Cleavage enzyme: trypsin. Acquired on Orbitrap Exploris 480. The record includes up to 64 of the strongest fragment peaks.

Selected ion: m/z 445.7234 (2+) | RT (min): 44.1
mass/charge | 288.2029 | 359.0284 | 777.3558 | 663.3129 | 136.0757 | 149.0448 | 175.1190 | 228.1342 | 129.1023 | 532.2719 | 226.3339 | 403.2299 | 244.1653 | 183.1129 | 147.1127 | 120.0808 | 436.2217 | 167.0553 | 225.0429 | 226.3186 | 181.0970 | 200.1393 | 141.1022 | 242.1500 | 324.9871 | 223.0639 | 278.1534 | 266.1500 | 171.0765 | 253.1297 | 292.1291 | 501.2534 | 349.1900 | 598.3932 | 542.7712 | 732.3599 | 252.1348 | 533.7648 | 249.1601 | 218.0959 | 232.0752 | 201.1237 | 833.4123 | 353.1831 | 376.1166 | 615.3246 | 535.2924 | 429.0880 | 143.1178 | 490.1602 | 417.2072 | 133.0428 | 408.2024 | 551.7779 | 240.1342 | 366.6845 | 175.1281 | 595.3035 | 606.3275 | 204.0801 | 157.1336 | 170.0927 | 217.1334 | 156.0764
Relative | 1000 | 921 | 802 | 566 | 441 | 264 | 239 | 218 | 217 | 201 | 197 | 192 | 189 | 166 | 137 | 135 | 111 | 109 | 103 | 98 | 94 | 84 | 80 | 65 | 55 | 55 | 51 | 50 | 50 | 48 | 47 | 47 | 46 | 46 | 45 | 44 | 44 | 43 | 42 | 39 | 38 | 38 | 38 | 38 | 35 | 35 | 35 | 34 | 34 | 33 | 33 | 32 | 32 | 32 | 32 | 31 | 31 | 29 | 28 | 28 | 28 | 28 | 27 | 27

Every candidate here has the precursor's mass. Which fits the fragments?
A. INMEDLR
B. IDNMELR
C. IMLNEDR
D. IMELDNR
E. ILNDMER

A, INMEDLR. Counting the matched b and y ions gives 7 for A, 3 for B, 2 for C, 2 for D and 2 for E.

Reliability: almost certain, 99%
Annotation: [(175.12, "y1+"), (200.14, "a2+"), (228.13, "b2+"), (288.20, "y2+"), (376.12, "MED internal"), (403.23, "y3+"), (490.16, "NMED internal"), (532.27, "y4+"), (663.31, "y5+"), (777.36, "y6+")]